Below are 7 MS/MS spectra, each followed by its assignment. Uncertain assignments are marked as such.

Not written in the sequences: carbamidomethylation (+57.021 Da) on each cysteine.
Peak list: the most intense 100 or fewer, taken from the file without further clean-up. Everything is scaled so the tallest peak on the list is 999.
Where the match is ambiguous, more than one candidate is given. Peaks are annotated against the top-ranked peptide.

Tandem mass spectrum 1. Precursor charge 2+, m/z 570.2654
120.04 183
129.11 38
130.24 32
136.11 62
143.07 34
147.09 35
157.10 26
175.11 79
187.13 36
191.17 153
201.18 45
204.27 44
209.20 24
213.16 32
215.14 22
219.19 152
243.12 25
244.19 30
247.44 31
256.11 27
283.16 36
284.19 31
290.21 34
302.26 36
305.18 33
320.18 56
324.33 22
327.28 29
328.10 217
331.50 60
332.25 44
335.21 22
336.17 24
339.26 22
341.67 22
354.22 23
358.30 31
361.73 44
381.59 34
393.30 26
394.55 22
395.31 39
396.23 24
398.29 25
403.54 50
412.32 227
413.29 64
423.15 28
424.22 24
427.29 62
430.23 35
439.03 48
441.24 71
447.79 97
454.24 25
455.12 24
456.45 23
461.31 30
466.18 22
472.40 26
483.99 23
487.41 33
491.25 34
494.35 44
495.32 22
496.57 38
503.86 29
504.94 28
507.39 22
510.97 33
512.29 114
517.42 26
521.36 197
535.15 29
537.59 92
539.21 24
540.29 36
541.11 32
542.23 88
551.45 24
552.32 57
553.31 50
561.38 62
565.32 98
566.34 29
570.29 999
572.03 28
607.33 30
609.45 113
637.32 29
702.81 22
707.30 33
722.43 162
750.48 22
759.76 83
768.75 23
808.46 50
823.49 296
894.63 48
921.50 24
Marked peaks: y1-18 157.10 | y1 175.11 | a2 191.17 | b2-18 201.18 | b2 219.19 | y2 290.21 | b3-18 302.26 | b3 320.18 | y5^2 354.22 | y7-98^2 412.32 | y3 427.29 | y8-98^2 447.79 | prec-98^2 521.36 | y4 540.29 | prec-18^2 561.38 | y5-98 609.45 | y5 707.30 | y6-98 722.43 | y7-98 823.49 | y8-98 894.63 | y7 921.50
Peptide call: FATLS(ph)LHDR
Reliability: 0.99
PTMs: phosphorylation on S5
Mass error: -0.9 ppm

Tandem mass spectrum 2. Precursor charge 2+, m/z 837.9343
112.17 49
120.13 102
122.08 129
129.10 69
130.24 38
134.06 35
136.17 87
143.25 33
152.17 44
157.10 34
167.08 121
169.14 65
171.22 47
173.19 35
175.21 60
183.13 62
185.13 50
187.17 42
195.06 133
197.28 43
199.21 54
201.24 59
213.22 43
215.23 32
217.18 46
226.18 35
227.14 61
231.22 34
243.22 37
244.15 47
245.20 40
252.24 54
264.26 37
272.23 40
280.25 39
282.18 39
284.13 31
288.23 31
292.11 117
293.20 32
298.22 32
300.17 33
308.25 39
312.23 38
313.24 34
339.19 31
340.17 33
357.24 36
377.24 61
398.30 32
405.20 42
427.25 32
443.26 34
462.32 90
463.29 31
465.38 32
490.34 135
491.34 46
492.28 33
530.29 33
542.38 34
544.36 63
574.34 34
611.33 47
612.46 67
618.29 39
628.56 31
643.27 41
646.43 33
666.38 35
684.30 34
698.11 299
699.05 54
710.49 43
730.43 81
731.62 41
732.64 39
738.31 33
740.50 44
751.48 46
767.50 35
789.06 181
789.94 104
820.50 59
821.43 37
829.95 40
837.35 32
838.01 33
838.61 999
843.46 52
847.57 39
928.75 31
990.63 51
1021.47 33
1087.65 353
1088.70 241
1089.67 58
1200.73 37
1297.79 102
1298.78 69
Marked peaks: imm(F) 120.13 | y1-18 157.10 | y1 175.21 | b2-98 183.13 | y2 272.23 | b3-98 280.25 | y3-17 312.23 | b4-98 377.24 | y5 443.26 | b5-98 490.34 | b5-98 13C 491.34 | y6 530.29 | y11^2 544.36 | y7 643.27 | y14^2 698.11 | y8 730.43 | y8 13C 731.62 | prec-98^2 789.06 | y9 843.46 | b8-98 847.57 | y10 990.63 | y11 1087.65 | y11 13C 1088.70 | y12 1200.73 | y13 1297.79 | y13 13C 1298.78
Peptide call: IS(ph)PPLPFLSLSGGGPR
Reliability: 0.99
PTMs: phosphorylation on S2
Mass error: -0.1 ppm

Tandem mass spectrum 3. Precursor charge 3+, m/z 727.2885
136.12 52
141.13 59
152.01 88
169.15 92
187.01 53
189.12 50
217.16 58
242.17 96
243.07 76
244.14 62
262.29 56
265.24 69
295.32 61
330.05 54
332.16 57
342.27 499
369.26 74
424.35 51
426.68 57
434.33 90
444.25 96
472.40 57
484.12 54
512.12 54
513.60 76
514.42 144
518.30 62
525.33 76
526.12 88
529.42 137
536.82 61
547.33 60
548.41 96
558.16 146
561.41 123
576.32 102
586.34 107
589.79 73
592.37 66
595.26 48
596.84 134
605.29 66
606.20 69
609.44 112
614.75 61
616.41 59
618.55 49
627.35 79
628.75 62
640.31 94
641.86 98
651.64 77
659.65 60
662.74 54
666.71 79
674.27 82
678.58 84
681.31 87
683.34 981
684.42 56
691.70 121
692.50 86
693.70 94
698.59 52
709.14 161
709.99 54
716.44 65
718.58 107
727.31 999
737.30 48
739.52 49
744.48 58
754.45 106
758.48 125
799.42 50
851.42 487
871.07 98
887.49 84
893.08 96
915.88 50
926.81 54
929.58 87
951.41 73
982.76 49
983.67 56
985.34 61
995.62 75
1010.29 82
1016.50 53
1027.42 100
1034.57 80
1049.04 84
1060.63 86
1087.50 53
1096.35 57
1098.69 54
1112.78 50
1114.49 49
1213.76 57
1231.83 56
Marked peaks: a2 189.12 | b2 217.16 | b3 332.16 | y6^2 342.27 | y4 529.42 | b5-18 558.16 | b5 576.32 | y5 586.34 | b12-98^2 616.41 | y6 683.34 | y6 13C 684.42 | y7 754.45 | b7-18 758.48 | y8 851.42 | b8-18 887.49 | b9-18 1016.50 | b9 1034.57 | b10-18 1087.50
Peptide call: SEDEDSLEEAGS(ph)PAPGPCPR
Reliability: 0.60
Could also be: SEDEDS(ph)LEEAGSPAPGPCPR - 0.40

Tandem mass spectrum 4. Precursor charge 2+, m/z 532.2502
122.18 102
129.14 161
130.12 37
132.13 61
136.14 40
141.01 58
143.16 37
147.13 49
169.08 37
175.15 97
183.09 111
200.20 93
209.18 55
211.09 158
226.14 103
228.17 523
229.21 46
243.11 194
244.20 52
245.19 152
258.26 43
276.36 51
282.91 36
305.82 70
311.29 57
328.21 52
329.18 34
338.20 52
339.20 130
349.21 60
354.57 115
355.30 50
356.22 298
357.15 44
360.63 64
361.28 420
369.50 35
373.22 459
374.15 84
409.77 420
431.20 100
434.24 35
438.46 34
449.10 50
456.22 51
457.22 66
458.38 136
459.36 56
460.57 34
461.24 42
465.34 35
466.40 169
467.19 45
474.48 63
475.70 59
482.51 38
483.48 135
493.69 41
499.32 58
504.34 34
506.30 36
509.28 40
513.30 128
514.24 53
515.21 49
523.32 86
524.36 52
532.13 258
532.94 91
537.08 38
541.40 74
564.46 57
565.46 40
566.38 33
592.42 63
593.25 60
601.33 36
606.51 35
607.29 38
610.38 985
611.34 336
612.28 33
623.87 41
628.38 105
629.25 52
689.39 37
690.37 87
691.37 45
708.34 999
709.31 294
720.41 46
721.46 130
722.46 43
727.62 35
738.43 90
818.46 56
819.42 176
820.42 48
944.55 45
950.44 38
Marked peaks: y1 175.15 | a2 200.20 | b2-17 211.09 | b2 228.17 | a3 328.21 | b3-18 338.20 | b3-17 339.20 | b3 356.22 | b3 13C 357.15 | y3 373.22 | y3 13C 374.15 | y7-18^2 409.77 | y4-98 456.22 | prec-98^2 483.48 | y5-98 513.30 | y5-98 13C 514.24 | prec-18^2 523.32 | y6-98 610.38 | b7-98 or y6-18 690.37 | y6 708.34 | y6 13C 709.31 | y7-98 738.43 | y7-18 818.46 | y7-17 819.42 | y7-17 13C 820.42 | y8 950.44
Peptide call: LNQPGT(ph)PTR
Reliability: 0.99
PTMs: phosphorylation on T6
Mass error: -0.1 ppm

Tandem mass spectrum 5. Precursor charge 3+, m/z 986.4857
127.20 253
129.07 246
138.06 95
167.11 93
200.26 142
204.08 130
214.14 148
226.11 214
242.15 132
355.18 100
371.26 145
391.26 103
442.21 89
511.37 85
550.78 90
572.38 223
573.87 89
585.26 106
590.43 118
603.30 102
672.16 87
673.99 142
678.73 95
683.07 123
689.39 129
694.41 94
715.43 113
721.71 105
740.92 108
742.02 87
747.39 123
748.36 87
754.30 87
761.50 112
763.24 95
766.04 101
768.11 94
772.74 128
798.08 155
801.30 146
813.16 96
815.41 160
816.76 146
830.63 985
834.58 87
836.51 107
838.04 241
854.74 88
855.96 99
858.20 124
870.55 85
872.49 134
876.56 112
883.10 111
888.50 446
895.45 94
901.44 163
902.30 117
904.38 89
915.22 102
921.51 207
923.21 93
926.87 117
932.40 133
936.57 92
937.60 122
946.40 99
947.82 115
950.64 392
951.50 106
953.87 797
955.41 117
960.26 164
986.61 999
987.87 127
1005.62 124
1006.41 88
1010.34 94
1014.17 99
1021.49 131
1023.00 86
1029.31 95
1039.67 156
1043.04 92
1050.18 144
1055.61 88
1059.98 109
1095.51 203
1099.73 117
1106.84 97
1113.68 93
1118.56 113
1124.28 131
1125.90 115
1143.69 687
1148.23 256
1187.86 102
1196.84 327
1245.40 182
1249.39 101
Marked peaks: y6 747.39 | y23^3 or b16-18^2 830.63 | y15^2 838.04 | y7 876.56 | y17^2 950.64 | prec-98^3 953.87 | y19^2 1050.18 | y20^2 1099.73 | y10 1143.69 | y22^2 1196.84 | y23^2 1245.40
Peptide call: ASET(ph)PPPVAQPKPEAPHPGLETTLQER
Reliability: 0.65
Could also be: AS(ph)ETPPPVAQPKPEAPHPGLETTLQER - 0.30

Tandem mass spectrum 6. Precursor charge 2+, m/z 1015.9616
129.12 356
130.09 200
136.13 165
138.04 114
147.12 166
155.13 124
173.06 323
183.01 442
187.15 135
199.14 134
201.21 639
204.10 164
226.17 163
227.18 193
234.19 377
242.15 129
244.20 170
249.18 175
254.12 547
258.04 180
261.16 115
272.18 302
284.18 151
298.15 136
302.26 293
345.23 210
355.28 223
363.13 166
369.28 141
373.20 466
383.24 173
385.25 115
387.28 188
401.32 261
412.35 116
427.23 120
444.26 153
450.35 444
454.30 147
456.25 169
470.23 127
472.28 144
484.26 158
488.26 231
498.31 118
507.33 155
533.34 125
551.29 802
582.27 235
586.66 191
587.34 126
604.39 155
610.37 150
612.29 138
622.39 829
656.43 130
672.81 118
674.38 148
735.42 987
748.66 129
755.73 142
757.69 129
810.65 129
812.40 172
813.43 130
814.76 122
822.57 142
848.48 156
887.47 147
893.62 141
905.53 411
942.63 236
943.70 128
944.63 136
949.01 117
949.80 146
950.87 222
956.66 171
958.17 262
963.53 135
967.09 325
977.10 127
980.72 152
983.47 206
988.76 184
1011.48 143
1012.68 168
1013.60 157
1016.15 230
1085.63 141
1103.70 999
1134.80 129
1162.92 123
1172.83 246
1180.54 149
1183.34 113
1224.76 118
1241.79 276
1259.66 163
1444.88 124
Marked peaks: y1-18 129.12 | y1 147.12 | a2 173.06 | b2 201.21 | y2 234.19 | a3 244.20 | b3-18 254.12 | b3 272.18 | y3-18 345.23 | y3 363.13 | b4-18 383.24 | b4 401.32 | a5 444.26 | y4 450.35 | b5-18 454.30 | b5 472.28 | y5-18 533.34 | y5 551.29 | b6 587.34 | y6-18 604.39 | y6 622.39 | b7-18 656.43 | b7 674.38 | y7 735.42 | y8 848.48 | y9 905.53 | prec-98^2 967.09 | b12-98 or y11-18 1085.63 | y11 1103.70 | y13-98 1259.66
Peptide call: VTAEADSSS(ph)PTGILATSESK
Reliability: 0.85
Could also be: VTAEADSS(ph)SPTGILATSESK - 0.05
PTMs: phosphorylation on S9
Mass error: -0.3 ppm

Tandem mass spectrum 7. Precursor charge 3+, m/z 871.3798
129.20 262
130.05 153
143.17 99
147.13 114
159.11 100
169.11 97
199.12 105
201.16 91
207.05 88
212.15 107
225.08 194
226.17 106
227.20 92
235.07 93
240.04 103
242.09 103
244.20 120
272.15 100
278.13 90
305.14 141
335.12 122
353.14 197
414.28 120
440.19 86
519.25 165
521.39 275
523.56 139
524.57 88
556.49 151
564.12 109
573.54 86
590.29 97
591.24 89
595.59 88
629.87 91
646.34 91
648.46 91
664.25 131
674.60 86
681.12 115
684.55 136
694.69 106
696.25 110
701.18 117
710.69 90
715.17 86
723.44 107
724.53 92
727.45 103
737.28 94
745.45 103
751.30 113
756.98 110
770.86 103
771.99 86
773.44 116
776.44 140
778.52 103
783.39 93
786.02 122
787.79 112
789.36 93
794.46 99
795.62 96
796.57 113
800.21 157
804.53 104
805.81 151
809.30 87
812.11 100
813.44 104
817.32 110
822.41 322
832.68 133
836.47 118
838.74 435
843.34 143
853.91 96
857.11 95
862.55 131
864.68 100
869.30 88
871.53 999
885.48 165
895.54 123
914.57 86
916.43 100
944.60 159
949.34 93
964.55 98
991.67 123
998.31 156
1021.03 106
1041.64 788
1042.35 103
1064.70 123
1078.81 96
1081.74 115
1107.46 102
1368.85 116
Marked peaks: y1-18 129.20 | y1 147.13 | imm(W) 159.11 | b2 225.08 | b3-18 335.12 | b3 353.14 | b5-98 519.25 | y10^2 521.39 | y6 590.29 | b6-18 696.25 | b13-98^2 737.28 | y7 776.44 | b14-98^2 786.02 | prec-98^3 838.74 | b7 843.34 | y16^2 885.48 | y9 944.60 | b18-98^2 991.67 | y10 1041.64
Peptide call: HSQPS(ph)PEPHS(ph)PTEPPAWGSSIVK
Reliability: 0.98
PTMs: phosphorylation on S5 and phosphorylation on S10
Mass error: +1.2 ppm

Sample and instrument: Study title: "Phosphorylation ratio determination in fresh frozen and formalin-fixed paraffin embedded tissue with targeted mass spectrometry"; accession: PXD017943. Species sampled: Homo sapiens. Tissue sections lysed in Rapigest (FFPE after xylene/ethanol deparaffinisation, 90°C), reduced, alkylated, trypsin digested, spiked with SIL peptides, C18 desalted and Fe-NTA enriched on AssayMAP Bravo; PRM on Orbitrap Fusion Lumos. Spectra from Orbitrap Fusion Lumos. Expect fragment mass errors of up to 0.5 m/z.